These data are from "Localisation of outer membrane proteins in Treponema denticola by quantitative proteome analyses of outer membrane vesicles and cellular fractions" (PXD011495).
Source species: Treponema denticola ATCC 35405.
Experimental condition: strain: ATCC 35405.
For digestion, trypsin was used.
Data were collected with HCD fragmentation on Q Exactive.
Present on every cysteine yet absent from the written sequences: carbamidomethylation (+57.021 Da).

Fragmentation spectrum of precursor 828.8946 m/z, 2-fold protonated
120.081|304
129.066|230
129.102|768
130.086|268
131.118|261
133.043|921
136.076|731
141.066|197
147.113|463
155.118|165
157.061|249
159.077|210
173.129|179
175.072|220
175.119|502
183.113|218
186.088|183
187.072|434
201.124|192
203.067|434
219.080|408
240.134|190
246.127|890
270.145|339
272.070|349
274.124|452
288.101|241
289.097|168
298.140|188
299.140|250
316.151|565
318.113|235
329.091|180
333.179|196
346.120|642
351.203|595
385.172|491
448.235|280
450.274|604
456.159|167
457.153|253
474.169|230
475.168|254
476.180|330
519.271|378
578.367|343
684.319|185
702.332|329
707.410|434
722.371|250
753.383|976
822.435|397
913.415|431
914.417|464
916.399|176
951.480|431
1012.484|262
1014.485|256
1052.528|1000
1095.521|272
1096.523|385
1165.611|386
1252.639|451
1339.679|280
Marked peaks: immonium F 120.081, y1-H2O 129.102, y1-NH3 130.086, y1 147.113, a2 159.077, b2 187.072, b3 318.113, y3 351.203, y4 450.274, b5-H2O 474.169, internal TEDE 475.168, y5 578.367, y6 707.410, y7 822.435, y8 951.480, y9 1052.528, y10 1165.611, y11 1252.639, y12 1339.679
Match: ADMSSLTEDEKVGFK (confidence 99%)
Mods: none | Chemical formula: C70H113N17O27S | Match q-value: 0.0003 | From protein: Chaperonin GroEL (groEL, Q73NH7) | Position in protein: 428-442 | Precursor neutral mass: 1655.775 Da | Stretches of unproven order: A1-D2, G13-F14
Looks chimeric with: SDICIQCGQCVM[Oxidation]VCPHACIR/3 at m/z 827.35, with y1 175.119, b2 203.067, b3 316.151, y3 448.235, b4 476.180, y4 519.271, y6 753.383, y7 913.415, y8 1012.484